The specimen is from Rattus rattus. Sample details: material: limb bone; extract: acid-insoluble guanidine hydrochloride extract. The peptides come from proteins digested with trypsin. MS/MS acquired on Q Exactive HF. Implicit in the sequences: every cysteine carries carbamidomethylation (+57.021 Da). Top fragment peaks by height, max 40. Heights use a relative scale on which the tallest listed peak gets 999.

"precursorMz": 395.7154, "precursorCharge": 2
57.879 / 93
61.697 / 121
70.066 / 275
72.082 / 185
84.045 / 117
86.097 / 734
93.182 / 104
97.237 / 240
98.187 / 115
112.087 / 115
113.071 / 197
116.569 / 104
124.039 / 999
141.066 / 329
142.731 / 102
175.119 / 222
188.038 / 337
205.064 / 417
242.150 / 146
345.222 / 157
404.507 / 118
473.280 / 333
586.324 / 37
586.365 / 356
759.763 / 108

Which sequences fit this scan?
GM(+15.99)IQLGR
Est. probability: 99%
Alternative assignments: none found

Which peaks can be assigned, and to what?
86.097 is imm(L/I); 205.064 is b2; 586.365 is y5; 473.280 is y4; 141.066 is b2-CH4SO; 175.119 is y1; 345.222 is y3; 84.045 is imm(Q-NH3); 112.087 is imm(R-NH3)